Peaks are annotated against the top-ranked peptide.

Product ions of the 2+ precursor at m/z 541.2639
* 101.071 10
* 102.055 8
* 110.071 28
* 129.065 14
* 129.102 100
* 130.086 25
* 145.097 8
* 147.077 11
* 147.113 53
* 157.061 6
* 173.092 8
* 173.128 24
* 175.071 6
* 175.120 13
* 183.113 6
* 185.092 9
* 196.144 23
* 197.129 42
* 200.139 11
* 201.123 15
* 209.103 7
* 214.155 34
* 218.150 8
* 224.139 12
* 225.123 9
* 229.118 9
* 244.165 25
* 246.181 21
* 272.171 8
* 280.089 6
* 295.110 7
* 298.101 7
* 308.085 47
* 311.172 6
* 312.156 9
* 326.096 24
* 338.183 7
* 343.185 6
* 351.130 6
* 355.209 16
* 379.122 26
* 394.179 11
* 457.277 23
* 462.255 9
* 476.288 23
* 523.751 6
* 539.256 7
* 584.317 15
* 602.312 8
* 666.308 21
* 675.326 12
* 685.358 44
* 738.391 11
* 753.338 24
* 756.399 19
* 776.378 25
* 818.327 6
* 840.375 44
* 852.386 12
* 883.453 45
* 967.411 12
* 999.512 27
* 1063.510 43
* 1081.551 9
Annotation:
101.071,a1
102.055,immonium E
129.102,y1-H2O
130.086,y1-NH3
147.113,y1
214.155,a2
224.139,b2-H2O
225.123,b2-NH3
246.181,y2
311.172,b3-H2O
312.156,b3-NH3
462.255,y4
602.312,y6-CH4SO
666.308,y6
753.338,y7
776.378,y8-CH4SO
818.327,b8-H2O
840.375,y8
Best hit: QLSSGM(ox)SEVK
Confidence: 99%
PTMs: oxidation on M6
Backbone bonds with an ion: 6 of 9
Source protein: Heat shock protein beta-1 (hspb1, A4VAK4)
Location: 87-96
Species: Danio rerio
Measured neutral mass: 1080.513 Da
Order not fixed by the main ion series: Q1-L2, G5-M6, S7-E8

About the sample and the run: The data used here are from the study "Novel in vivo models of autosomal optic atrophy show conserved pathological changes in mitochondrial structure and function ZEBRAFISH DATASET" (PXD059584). Sampled organism(s): Danio rerio. Recorded for this sample: material: larval heads. Enzyme: trypsin. Data were collected on Q Exactive. Where isotope peaks gave a fragment's charge, it was converted to its singly charged m/z.